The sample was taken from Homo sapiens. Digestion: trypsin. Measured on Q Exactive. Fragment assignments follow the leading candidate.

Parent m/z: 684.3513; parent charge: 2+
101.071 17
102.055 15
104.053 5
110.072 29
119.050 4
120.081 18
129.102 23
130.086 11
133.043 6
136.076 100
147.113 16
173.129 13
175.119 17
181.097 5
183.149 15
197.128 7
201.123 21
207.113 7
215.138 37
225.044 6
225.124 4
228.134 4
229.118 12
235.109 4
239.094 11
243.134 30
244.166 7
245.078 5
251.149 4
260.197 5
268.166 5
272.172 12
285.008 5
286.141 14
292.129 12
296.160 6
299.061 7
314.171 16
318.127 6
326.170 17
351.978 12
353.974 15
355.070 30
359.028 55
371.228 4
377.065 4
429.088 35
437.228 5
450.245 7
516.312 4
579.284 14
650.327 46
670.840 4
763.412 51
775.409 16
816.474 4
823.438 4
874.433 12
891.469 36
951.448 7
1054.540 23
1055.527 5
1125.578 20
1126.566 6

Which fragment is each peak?
y1 +R 175.119 | y3 +QF 450.245 | y4 +E 579.284 | y5 +A 650.327 | y6 +I 763.412 | y7 +Q 891.469 | y8 +Y 1054.540 | y9 +A 1125.578 | b2 +EL 243.134 | b3 +A 314.171 | y7-NH3 874.433 | y7-H2O++ 437.228 | b2-H2O 225.124 | b3-H2O 296.160 | a1 102.055 | a2 215.138 | int. AY-CO 207.113 | int. AY 235.109 | int. YQ 292.129 | imm(Q) 101.071 | imm(F) 120.081 | imm(Y) 136.076

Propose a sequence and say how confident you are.
ELAYQIAEQFR (prob. 99%)

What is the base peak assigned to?
Identity of m/z 136.076: imm(Y) - the immonium ion of tyrosine.

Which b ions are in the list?
b2 and b3.

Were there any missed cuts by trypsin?
The peptide contains none.